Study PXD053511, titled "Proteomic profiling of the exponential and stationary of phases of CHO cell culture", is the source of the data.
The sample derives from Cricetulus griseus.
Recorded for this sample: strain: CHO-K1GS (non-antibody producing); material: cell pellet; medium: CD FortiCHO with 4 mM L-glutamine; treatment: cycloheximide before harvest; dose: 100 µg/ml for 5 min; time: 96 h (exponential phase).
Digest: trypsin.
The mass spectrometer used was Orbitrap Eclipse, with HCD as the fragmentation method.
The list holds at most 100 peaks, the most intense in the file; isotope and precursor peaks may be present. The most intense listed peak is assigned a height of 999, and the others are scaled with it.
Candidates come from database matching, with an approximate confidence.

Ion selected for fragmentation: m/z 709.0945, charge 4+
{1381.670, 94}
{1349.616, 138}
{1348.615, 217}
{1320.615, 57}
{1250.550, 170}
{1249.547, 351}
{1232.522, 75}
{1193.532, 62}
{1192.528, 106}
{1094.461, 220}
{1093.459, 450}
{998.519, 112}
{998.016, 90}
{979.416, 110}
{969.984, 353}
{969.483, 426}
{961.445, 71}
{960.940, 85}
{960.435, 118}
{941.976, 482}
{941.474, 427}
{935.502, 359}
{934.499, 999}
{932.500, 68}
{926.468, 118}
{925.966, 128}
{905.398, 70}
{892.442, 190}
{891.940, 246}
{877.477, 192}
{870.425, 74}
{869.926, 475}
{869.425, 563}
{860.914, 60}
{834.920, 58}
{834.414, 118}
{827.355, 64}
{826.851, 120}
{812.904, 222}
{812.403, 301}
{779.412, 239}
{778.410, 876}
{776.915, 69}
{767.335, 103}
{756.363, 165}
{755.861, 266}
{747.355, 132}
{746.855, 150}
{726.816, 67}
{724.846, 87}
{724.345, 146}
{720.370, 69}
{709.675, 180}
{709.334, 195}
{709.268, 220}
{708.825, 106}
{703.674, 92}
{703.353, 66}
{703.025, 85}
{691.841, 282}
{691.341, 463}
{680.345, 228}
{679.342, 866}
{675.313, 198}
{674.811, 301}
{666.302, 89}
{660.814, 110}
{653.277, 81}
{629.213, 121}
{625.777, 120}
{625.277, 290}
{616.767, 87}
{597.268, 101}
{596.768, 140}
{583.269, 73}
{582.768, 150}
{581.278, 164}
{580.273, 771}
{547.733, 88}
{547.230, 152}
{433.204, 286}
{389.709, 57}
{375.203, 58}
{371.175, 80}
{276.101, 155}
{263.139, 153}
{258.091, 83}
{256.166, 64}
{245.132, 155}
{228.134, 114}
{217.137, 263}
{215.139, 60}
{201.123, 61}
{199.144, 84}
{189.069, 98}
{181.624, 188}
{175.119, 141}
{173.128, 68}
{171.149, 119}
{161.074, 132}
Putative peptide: LNFLSPELPAVAEFSTNETMGHSADR (prob. 0.90)
Mods: none | Monoisotopic mass: 2832.3389 Da | Explained intensity: 9% | Cleavages seen: 7 of 25 | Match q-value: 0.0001 | Precursor neutral mass: 2832.349 Da
Fragment ions: 175.119 (y1), 228.134 (b2), 375.203 (b3), 625.277 (y6-NH3), 653.277 (y12²⁺), 726.816 (y13²⁺), 826.851 (y15²⁺), 827.355 (y15²⁺ M+1), 869.425 (y24³⁺), 960.435 (y18²⁺), 960.940 (y18²⁺ M+1), 961.445 (y18²⁺ M+2)